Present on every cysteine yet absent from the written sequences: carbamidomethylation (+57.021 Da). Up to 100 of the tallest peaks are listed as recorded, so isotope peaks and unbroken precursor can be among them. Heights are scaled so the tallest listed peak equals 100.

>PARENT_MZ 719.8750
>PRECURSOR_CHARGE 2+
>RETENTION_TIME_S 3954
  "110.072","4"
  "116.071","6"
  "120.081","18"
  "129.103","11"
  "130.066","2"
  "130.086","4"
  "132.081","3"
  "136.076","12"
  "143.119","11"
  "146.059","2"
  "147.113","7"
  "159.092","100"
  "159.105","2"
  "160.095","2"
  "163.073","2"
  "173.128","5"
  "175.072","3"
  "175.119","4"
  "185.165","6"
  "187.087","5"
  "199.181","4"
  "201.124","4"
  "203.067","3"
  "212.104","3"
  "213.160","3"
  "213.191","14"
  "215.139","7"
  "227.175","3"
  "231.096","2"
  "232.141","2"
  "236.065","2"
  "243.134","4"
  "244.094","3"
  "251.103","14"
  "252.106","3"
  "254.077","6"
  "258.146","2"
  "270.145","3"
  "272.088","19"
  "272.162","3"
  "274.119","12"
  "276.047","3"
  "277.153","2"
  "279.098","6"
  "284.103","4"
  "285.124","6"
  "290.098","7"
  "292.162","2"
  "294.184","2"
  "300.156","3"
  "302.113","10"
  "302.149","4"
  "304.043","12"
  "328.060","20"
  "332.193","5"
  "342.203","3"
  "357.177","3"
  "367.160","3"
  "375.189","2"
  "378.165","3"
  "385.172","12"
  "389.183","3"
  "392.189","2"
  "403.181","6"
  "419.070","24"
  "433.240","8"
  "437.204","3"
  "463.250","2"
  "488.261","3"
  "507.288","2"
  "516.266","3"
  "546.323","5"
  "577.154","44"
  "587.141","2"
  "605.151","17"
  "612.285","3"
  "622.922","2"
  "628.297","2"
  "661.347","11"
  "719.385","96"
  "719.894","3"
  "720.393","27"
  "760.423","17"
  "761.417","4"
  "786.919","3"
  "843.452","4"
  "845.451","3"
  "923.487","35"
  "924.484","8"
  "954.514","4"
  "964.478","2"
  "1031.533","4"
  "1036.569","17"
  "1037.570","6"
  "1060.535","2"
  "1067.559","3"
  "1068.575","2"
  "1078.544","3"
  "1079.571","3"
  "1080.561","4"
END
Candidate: DSSLLYVDITGQK
Assignment confidence: near certain, 99%
Next best: none in contention
PTMs: none
Share of listed intensity explained: 25%
Bonds covered: 10 of 12
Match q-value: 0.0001
Source protein: Regucalcin (rgn, Q6TLF6)
Location: 26-38
Precursor neutral mass: 1437.735 Da
Order not shown by the fragments: D1-S2, G11-Q12
Labelled peaks: 129.103 -> y1-H2O | 130.086 -> y1-NH3 | 136.076 -> Y immonium | 147.113 -> y1 | 175.072 -> a2 | 203.067 -> b2 | 258.146 -> y2-NH3 | 272.088 -> b3-H2O | 272.162 -> int(ITG) | 290.098 -> b3 | 332.193 -> y3 | 375.189 -> a4 | 378.165 -> int(YVD) | 385.172 -> b4-H2O | 403.181 -> b4 | 433.240 -> y4 | 516.266 -> b5 | 546.323 -> y5 | 661.347 -> y6 | 760.423 -> y7 | 923.487 -> y8 | 924.484 -> y8 13C | 1036.569 -> y9 | 1037.570 -> y9 13C

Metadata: The biological material was derived from Danio rerio. Sample conditions: material: gastrointestinal tract. Proteins were digested with trypsin. The peptide ions were fragmented by HCD; the mass spectrometer was Q Exactive HF.